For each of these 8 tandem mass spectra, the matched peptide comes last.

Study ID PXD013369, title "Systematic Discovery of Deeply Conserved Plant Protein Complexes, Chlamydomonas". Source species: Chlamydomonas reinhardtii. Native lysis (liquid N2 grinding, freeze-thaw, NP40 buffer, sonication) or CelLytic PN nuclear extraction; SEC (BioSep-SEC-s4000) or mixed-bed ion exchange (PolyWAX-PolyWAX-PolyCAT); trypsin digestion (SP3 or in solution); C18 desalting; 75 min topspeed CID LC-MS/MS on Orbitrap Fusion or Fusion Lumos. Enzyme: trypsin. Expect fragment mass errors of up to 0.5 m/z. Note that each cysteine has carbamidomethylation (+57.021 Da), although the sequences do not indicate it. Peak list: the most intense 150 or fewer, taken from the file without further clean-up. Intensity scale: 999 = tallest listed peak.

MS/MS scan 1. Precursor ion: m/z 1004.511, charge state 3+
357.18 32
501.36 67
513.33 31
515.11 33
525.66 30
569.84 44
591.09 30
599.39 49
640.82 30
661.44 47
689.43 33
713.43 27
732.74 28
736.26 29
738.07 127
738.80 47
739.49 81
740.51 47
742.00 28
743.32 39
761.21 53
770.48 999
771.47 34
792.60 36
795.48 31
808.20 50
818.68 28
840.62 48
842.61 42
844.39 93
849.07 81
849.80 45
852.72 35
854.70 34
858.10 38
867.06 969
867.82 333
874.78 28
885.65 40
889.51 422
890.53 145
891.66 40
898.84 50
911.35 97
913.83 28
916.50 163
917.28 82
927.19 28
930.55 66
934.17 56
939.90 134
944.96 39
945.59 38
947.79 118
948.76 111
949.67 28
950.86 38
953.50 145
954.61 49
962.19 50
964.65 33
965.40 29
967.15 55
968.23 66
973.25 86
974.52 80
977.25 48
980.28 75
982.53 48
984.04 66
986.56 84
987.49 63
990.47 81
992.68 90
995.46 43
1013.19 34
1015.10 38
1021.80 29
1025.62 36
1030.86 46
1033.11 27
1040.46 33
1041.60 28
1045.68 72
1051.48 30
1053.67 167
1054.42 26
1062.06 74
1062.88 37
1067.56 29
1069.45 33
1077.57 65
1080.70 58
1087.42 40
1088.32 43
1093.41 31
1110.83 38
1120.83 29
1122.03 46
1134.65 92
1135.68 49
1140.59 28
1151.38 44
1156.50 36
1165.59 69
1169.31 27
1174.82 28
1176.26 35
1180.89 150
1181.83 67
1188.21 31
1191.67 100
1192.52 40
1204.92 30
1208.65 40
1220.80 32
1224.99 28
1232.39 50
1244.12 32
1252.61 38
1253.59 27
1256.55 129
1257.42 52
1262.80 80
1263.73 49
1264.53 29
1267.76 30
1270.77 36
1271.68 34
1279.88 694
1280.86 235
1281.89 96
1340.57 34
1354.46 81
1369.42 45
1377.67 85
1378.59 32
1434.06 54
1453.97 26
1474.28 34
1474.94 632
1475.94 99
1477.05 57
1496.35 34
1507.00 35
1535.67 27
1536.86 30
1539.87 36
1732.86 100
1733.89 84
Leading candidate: VKQELLELNLVPEEWGGSTPMCPVSAK
Confidence: very high, 99%
Peaks accounted for: 501.36 [y5], 661.44 [y6], 840.62 [b7], 867.06 [y16++], 889.51 [y8], 890.53 [y8 M+1], 911.35 [b15++], 916.50 [y17++], 939.90 [b16++], 973.25 [y18++], 990.47 [y9], 1077.57 [y10], 1134.65 [y11], 1135.68 [y11 M+1], 1180.89 [b10], 1181.83 [b10 M+1], 1191.67 [y12], 1192.52 [y12 M+1], 1256.55 [b22++], 1262.80 [b11-NH3], 1263.73 [b11-NH3 M+1], 1279.88 [b11], 1280.86 [b11 M+1], 1354.46 [b24++], 1377.67 [y13], 1378.59 [y13 M+1], 1732.86 [y16], 1733.89 [y16 M+1]

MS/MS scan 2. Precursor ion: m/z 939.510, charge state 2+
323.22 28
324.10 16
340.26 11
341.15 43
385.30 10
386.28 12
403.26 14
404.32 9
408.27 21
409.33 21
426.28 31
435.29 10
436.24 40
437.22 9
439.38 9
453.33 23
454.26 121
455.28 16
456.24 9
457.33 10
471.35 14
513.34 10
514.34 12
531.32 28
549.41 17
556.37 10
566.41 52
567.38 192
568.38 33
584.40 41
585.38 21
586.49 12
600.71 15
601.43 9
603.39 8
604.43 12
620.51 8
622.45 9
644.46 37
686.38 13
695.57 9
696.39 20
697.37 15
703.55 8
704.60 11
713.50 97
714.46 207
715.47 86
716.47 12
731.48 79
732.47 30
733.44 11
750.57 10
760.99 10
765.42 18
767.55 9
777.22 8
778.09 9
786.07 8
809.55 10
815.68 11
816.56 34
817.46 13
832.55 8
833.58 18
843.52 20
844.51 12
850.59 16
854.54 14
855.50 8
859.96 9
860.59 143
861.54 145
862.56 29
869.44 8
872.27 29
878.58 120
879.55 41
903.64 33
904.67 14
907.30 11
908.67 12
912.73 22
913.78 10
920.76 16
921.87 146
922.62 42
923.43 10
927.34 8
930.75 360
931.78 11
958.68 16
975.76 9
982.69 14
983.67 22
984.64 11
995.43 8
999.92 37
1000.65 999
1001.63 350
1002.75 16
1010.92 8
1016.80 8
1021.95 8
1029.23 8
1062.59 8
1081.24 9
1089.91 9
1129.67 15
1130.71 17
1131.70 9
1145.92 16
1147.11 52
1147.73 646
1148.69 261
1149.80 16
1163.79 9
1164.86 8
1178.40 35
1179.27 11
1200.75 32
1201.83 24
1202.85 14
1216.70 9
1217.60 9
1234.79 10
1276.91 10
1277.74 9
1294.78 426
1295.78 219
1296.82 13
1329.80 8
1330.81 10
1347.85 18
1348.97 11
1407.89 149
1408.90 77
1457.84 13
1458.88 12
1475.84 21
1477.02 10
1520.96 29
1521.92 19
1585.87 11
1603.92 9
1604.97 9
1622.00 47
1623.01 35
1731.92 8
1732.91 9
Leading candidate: QQTLLFFPSTALQQQK
Confidence: very high, 99%
Peaks accounted for: 341.15 [b3-NH3], 453.33 [b4-H2O], 454.26 [b4-NH3], 455.28 [b4-NH3 M+1], 531.32 [y4], 566.41 [b5-H2O], 567.38 [b5-NH3], 568.38 [b5-NH3 M+1], 584.40 [b5], 585.38 [b5 M+1], 644.46 [y5], 713.50 [b6-H2O], 714.46 [b6-NH3], 715.47 [y6], 716.47 [y6 M+1], 731.48 [b6], 732.47 [b6 M+1], 816.56 [y7], 817.46 [y7 M+1], 860.59 [b7-H2O], 861.54 [b7-NH3], 862.56 [b7-NH3 M+1], 878.58 [b7], 879.55 [b7 M+1], 903.64 [y8], 904.67 [y8 M+1], 930.75 [precursor-H2O++], 983.67 [y9-NH3], 984.64 [y9-NH3 M+1], 1000.65 [y9], 1001.63 [y9 M+1], 1147.73 [y10], 1148.69 [y10 M+1], 1294.78 [y11], 1295.78 [y11 M+1], 1407.89 [y12], 1408.90 [y12 M+1], 1475.84 [b13], 1477.02 [b13 M+1], 1520.96 [y13], 1521.92 [y13 M+1], 1622.00 [y14], 1623.01 [y14 M+1]

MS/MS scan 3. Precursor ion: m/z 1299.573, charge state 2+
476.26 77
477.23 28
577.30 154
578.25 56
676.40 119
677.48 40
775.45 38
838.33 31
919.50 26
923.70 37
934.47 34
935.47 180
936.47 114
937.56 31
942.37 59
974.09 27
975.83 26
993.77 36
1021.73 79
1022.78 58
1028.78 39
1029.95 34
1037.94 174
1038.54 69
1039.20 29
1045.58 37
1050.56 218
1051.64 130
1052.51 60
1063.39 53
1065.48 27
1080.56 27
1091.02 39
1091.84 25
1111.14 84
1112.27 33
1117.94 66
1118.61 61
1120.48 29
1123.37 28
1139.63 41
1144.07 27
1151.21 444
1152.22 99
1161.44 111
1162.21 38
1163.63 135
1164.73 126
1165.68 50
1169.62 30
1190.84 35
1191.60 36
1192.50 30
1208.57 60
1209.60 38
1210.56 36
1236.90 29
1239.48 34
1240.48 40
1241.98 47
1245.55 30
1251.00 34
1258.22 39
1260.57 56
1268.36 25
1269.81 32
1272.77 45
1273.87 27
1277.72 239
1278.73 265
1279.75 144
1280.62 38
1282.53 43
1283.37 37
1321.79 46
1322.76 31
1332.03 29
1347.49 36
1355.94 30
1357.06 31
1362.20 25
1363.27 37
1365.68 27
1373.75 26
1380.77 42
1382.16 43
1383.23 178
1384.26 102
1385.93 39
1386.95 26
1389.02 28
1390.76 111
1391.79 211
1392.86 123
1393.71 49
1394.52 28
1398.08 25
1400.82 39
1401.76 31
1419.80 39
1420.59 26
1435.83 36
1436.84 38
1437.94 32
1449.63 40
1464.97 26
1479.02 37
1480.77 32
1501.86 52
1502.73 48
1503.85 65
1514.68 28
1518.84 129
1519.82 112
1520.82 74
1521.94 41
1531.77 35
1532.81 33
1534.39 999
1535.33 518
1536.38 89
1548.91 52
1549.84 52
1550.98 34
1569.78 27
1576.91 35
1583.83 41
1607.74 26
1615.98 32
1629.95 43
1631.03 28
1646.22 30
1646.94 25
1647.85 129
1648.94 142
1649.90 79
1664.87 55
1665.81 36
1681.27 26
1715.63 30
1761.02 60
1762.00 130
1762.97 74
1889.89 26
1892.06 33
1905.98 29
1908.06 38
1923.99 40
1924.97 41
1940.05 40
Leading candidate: YNSCPSELEQLNLDCVVTGEDR
Confidence: very high, 99%
Peaks accounted for: 476.26 [y4], 477.23 [y4 M+1], 577.30 [y5], 578.25 [y5 M+1], 676.40 [y6], 677.48 [y6 M+1], 775.45 [y7], 838.33 [b7], 934.47 [b8-NH3], 935.47 [y8], 936.47 [y8 M+1], 1037.94 [y18++], 1050.56 [y9], 1051.64 [y9 M+1], 1063.39 [b9-NH3], 1080.56 [b9], 1161.44 [y20++], 1163.63 [y10], 1164.73 [y10 M+1], 1191.60 [b10-NH3], 1192.50 [b10-NH3 M+1], 1208.57 [b10], 1209.60 [b10 M+1], 1277.72 [y11], 1373.75 [y12-NH3], 1390.76 [y12], 1518.84 [y13], 1519.82 [y13 M+1], 1531.77 [b13-NH3], 1532.81 [b13-NH3 M+1], 1647.85 [y14], 1648.94 [y14 M+1], 1761.02 [y15], 1889.89 [y16]

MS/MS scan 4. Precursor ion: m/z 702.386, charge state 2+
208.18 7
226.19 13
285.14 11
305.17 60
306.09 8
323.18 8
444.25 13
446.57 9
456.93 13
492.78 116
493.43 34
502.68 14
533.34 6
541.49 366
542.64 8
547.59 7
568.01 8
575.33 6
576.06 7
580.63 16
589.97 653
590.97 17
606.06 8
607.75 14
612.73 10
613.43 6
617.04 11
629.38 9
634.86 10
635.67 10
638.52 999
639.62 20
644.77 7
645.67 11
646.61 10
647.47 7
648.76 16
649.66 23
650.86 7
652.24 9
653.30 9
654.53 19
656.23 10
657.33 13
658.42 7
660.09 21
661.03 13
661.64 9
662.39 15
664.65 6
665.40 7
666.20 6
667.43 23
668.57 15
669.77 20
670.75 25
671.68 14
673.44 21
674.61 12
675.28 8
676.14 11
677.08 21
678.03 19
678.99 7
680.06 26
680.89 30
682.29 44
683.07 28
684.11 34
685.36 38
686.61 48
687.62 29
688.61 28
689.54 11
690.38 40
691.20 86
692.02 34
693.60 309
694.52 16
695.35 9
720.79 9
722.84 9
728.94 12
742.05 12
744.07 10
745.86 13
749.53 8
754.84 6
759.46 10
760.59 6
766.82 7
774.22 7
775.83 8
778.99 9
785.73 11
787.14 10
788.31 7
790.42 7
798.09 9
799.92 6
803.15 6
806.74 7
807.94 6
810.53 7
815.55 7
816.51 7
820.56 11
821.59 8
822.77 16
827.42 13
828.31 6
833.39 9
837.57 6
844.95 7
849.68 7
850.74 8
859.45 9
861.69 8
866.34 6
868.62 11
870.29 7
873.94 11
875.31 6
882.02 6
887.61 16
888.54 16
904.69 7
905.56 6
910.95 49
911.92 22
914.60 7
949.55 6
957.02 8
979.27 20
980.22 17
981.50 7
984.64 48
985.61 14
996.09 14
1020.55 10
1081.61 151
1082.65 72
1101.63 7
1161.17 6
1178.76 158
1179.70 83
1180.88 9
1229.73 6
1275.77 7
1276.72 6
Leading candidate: KPPPPPTAATAAER
Confidence: high, 90%
Peaks accounted for: 305.17 [b3-H2O], 492.78 [y10++], 541.49 [y11++], 589.97 [y12++], 638.52 [y13++], 693.60 [precursor-H2O++], 984.64 [y10], 985.61 [y10 M+1], 1081.61 [y11], 1178.76 [y12], 1179.70 [y12 M+1]

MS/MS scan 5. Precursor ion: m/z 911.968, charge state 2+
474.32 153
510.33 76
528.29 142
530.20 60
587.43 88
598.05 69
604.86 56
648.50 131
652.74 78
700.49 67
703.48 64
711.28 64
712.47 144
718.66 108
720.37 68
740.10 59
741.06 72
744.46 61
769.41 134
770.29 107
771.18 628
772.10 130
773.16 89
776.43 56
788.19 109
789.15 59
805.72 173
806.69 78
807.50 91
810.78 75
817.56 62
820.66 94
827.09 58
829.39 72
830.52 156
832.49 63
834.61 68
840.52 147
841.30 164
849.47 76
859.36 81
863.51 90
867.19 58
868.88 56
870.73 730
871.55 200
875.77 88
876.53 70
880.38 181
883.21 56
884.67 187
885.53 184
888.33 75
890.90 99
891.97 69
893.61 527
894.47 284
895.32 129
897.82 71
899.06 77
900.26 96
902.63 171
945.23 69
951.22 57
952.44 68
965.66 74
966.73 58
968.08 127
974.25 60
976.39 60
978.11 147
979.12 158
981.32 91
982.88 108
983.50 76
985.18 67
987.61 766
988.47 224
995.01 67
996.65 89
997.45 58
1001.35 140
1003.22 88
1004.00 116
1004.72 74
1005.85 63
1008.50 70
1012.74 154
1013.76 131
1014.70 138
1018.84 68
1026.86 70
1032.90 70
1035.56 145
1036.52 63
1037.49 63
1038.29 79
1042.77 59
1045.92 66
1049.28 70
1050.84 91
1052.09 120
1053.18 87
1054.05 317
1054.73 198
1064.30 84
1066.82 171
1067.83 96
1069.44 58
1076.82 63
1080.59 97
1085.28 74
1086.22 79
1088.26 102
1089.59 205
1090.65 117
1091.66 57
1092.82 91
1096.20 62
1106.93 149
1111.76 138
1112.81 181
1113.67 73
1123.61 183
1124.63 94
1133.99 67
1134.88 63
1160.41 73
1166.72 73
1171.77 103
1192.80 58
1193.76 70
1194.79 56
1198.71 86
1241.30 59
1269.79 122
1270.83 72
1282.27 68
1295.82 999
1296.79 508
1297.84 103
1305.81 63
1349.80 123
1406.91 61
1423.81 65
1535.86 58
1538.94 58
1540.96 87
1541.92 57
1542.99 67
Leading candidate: AAAADQPSGPQELLGELR
Confidence: very high, 99%
Peaks accounted for: 474.32 [y4], 510.33 [b6-H2O], 528.29 [b6], 587.43 [y5], 648.50 [y12++], 700.49 [y6], 712.47 [b8], 769.41 [b9], 805.72 [y15++], 841.30 [y16++], 849.47 [b10-NH3], 1054.73 [y9], 1111.76 [y10], 1123.61 [b12], 1124.63 [b12 M+1], 1198.71 [y11], 1295.82 [y12], 1296.79 [y12 M+1], 1349.80 [b14], 1423.81 [y13], 1535.86 [b16], 1538.94 [y14]

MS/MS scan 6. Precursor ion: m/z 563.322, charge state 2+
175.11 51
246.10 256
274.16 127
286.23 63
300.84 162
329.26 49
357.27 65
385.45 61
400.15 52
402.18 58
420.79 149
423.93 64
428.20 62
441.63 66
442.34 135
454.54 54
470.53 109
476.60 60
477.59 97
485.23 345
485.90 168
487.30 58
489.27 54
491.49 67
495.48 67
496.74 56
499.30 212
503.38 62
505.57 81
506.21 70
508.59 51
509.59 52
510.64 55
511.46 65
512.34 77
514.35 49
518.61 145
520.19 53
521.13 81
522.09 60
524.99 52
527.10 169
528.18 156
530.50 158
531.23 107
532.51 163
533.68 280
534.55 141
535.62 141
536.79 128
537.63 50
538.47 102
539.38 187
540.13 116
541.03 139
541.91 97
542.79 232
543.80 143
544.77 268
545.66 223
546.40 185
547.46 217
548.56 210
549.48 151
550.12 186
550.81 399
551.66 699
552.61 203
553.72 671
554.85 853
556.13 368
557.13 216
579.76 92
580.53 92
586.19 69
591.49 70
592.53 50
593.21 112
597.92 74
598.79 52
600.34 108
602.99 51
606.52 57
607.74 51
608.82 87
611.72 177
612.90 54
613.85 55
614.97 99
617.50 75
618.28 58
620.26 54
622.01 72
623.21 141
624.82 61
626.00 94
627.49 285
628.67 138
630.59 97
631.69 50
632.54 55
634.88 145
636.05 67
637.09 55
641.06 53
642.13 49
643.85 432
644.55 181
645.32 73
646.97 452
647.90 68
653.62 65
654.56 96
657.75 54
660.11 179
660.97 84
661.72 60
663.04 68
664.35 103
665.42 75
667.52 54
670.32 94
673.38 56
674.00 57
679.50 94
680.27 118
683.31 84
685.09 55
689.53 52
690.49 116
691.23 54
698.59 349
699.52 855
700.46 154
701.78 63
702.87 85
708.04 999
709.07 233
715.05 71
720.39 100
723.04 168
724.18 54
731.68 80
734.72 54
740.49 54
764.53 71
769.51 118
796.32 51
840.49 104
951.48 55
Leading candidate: DAVAAAGAPVKR
Confidence: high, 90%
Peaks accounted for: 175.11 [y1], 329.26 [a4], 357.27 [b4], 428.20 [b5], 470.53 [y10++], 499.30 [y4 or b6], 556.13 [b7], 627.49 [y6 or b8], 698.59 [y7], 769.51 [y8], 840.49 [y9]

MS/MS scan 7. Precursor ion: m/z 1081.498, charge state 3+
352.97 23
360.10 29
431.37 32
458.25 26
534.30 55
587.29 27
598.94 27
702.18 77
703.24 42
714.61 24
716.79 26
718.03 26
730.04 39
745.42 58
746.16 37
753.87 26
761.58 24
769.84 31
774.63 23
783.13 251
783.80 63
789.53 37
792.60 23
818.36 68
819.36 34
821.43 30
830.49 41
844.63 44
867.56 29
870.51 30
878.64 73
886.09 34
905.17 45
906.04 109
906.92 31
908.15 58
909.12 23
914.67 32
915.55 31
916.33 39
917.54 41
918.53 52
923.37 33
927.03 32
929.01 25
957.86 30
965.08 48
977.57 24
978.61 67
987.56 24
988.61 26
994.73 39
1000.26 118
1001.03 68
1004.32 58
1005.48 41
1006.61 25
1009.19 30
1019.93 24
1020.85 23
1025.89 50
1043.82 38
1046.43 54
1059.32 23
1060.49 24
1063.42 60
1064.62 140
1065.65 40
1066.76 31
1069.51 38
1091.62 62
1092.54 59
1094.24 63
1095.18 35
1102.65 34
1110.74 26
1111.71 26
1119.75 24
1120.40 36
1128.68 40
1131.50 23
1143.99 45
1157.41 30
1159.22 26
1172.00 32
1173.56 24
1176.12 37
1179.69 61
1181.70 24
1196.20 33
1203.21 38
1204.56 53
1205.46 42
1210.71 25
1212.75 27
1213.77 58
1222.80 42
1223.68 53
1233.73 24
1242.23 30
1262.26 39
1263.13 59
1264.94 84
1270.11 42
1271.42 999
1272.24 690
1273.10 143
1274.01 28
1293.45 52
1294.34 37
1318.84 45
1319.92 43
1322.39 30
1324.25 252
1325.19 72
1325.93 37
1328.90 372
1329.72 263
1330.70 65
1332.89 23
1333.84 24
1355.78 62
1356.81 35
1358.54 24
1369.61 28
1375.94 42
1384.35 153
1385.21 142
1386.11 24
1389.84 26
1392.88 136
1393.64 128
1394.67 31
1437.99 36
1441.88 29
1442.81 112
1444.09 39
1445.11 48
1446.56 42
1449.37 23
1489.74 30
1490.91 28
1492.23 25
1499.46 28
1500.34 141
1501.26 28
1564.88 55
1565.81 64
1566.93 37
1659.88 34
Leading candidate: LMDVQDPSTQEGGEGGHATQLSWGQVSASNR
Confidence: very high, 99%
Peaks accounted for: 360.10 [b3], 534.30 [y5], 587.29 [b5], 818.36 [y8], 819.36 [y8 M+1], 1000.26 [y20++ or y29+++], 1064.62 [y21++], 1271.42 [y25++], 1328.90 [y26++], 1358.54 [b13], 1392.88 [y27++]

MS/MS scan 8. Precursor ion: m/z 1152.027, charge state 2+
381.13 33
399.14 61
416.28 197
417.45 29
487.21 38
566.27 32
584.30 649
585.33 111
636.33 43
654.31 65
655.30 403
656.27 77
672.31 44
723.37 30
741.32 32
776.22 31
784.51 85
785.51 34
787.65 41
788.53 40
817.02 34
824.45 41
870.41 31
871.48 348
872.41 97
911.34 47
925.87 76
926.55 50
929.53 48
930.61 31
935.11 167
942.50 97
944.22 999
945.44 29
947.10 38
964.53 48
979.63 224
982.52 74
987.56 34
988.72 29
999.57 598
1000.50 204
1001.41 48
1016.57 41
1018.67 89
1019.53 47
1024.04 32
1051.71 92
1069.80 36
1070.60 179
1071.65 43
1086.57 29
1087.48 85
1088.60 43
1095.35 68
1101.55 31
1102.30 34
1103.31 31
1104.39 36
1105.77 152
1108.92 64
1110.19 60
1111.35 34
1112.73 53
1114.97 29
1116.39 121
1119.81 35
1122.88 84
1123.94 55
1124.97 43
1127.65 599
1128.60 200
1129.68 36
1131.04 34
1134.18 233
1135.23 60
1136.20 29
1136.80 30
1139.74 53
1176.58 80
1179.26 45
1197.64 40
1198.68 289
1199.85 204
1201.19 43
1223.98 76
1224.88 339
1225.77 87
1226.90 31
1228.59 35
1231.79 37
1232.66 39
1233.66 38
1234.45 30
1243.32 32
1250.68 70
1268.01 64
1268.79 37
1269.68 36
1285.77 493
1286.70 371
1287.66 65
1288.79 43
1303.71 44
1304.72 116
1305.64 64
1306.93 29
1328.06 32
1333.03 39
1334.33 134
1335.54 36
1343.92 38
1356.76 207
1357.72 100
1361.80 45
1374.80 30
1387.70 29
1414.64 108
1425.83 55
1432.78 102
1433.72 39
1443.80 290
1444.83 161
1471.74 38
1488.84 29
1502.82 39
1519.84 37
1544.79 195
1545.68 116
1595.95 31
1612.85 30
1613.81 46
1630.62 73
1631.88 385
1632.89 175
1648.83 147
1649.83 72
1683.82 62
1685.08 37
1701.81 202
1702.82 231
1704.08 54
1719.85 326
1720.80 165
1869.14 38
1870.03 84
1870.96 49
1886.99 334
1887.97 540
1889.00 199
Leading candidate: GGSGSAPSASTSASAGAGASEAPAPSGR
Confidence: very high, 99%
Peaks accounted for: 416.28 [y4], 417.45 [y4 M+1], 584.30 [y6], 585.33 [y6 M+1], 654.31 [b9-H2O], 655.30 [y7], 656.27 [y7 M+1], 672.31 [b9], 741.32 [b10-H2O], 784.51 [y8], 785.51 [y8 M+1], 871.48 [y9], 872.41 [y9 M+1], 929.53 [b12-H2O], 930.61 [b12-H2O M+1], 935.11 [y22-H2O++], 942.50 [y10], 944.22 [y22++], 979.63 [y23++], 982.52 [y11-NH3], 999.57 [y11], 1018.67 [b13], 1019.53 [b13 M+1], 1051.71 [y25++], 1070.60 [y12], 1071.65 [y12 M+1], 1087.48 [b14-H2O], 1088.60 [b14-H2O M+1], 1127.65 [y13], 1128.60 [y13 M+1], 1176.58 [b15], 1198.68 [y14], 1199.85 [y14 M+1], 1233.66 [b16], 1285.77 [y15], 1286.70 [y15 M+1], 1304.72 [b17], 1305.64 [b17 M+1], 1356.76 [y16], 1357.72 [y16 M+1], 1361.80 [b18], 1414.64 [b19-H2O], 1425.83 [y17-H2O], 1432.78 [b19], 1433.72 [b19 M+1], 1443.80 [y17], 1444.83 [y17 M+1], 1519.84 [b20], 1544.79 [y18], 1545.68 [y18 M+1], 1613.81 [y19-H2O], 1631.88 [y19], 1632.89 [y19 M+1], 1648.83 [b21], 1649.83 [b21 M+1], 1701.81 [b22-H2O], 1702.82 [y20], 1719.85 [b22], 1720.80 [b22 M+1], 1870.03 [y22-NH3 or b24-H2O], 1886.99 [y22], 1887.97 [b24], 1889.00 [b24 M+1]